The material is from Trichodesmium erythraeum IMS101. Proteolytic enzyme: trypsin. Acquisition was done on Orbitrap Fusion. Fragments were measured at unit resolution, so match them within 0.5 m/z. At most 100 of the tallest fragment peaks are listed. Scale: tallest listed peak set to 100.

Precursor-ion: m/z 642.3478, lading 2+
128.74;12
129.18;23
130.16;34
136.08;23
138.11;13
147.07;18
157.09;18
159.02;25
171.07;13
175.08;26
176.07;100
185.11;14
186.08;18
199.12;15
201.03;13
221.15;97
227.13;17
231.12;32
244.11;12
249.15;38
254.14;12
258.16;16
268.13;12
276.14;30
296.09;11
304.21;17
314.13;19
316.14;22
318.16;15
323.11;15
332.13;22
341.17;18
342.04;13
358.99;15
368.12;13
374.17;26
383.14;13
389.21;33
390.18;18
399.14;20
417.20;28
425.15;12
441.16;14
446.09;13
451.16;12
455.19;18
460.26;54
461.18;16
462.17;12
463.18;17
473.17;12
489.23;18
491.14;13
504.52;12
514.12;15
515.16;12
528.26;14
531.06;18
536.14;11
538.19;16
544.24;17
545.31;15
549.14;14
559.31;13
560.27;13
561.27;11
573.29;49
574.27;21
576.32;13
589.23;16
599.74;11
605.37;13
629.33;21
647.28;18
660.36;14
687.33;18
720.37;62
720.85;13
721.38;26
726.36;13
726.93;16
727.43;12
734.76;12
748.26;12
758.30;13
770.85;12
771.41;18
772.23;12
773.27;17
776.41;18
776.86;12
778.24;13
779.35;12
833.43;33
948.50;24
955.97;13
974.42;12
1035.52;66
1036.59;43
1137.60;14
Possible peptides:
1. FTSDLFLALEK [0.99]
Mods: none
Monoisotopic mass: 1282.6809 Da
Precursor mass error: +0.1 ppm
Bonds covered: 9 of 10
From protein: HAD-superfamily hydrolase, subfamily IIB (Tery_3874, Q10XW2)
Protein's organism: Trichodesmium erythraeum
Observed mass: 1282.681 Da
Residues whose order the peaks leave open: F1-T2
Annotation: 147.07 is y1+ +K | 276.14 is y2+ +E | 389.21 is y3+ +L | 460.26 is y4+ +A | 573.29 is y5+ +L | 720.37 is y6+ +F | 833.43 is y7+ +L | 417.20 is y7++ | 948.50 is y8+ +D | 1035.52 is y9+ +S | 249.15 is b2+ +FT | 451.16 is b4+ +SD | 1137.60 is b10+ | 231.12 is b2-H2O+ | 318.16 is b3-H2O+ | 221.15 is a2+ | 461.18 is y4+ 13C | 574.27 is y5+ 13C | 1036.59 is y9+ 13C